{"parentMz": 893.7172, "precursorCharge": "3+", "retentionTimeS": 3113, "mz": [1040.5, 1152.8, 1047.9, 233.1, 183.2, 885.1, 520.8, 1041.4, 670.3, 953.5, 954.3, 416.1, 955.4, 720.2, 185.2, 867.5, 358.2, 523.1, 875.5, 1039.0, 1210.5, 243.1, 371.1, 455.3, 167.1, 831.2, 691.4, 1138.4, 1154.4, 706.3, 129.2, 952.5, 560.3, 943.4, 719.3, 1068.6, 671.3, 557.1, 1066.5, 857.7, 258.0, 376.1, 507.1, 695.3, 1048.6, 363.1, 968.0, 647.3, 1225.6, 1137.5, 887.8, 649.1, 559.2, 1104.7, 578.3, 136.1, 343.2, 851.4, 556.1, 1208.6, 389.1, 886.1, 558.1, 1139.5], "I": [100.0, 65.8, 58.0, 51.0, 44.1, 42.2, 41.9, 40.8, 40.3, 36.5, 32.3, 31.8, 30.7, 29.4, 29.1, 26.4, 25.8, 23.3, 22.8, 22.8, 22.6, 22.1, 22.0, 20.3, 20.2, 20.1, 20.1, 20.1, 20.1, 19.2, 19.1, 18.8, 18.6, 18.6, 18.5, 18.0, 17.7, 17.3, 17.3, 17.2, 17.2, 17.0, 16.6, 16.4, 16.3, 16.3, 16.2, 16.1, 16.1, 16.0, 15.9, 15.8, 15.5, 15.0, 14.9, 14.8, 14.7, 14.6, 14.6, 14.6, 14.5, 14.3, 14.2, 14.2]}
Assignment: EMDPIC[+57.0215]GTN[+0.9840]GKSYANPC[+57.0215]IFC[+57.0215]SEK
ID confidence: 0.75
Alternative assignments: EMDPIC[+57.0215]GTNGKSYANPC[+57.0215]IFC[+57.0215]SEK as its M+1 isotope (0.05)
Fragment annotation, assuming the first: y3 at 363.1, y4 at 523.1, y5 at 670.3, y7 at 943.4, y8 at 1040.5, y8 2+ at 520.8, y9 at 1154.4, y10 at 1225.6, y14 2+ at 831.2, y18 2+ at 1047.9, y20 2+ at 1152.8, b3 at 376.1, y9-NH3 at 1137.5, b2-H2O at 243.1, b3-H2O at 358.2, a2 at 233.1, precursor-H2O 3+ at 887.8, immonium Y at 136.1, y5 M+1 at 671.3, y8 M+1 at 1041.4

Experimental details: This one is from Sus scrofa domesticus. The study asks which proteins in seminal plasma extracellular vesicles relate to sperm motility in boars. Eight Duroc boars were split into high and low sperm motility groups (four each), and vesicle proteomes were compared by label-free LC-MS/MS alongside whole-transcriptome sequencing. Extracellular vesicles isolated by differential ultracentrifugation and 0.22 µm filtration; lysed in 8 M urea, trypsin digested; nano-LC C18 75 min gradient on UltiMate 3000 coupled to Orbitrap Fusion Lumos, positive mode, data-dependent acquisition. The digest was prepared with trypsin. MS/MS fragmentation: HCD. Fragments were measured at unit resolution, so match them within 0.5 m/z.